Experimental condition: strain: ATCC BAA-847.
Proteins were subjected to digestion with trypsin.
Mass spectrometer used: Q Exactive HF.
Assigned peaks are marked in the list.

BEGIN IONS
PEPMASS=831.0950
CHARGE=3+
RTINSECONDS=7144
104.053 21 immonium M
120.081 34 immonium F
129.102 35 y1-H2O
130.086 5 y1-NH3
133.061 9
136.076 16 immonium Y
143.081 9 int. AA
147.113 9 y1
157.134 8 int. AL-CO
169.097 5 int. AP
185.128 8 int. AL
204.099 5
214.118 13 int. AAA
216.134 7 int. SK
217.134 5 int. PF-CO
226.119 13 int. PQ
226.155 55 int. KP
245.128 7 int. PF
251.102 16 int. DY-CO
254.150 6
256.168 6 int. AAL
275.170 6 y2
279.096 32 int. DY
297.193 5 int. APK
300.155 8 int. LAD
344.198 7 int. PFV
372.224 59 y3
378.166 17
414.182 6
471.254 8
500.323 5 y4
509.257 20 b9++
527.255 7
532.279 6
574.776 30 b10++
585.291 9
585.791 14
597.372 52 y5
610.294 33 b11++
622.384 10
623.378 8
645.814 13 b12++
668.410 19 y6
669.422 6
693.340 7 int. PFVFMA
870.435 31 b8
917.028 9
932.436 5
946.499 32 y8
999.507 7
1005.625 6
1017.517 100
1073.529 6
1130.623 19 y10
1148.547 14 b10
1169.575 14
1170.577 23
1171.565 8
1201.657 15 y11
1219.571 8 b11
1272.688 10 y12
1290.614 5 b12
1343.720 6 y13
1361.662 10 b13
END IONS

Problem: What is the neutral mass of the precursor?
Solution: A neutral mass of 2490.263 Da follows from (m/z − 1.00728) × 3.

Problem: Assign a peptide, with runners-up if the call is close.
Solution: [Gln->pyro-Glu]-QAESKPFVFMAAALADYAPKPQK (prob. 0.99)

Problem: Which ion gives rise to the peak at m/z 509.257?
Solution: Peak m/z 509.257 -> b9++: the first 9 residues (QAESKPFVF), charge 2+.

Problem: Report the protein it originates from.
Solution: Coenzyme A biosynthesis bifunctional protein CoaBC (coaBC, A0AAI8QI43), residues 274 to 296.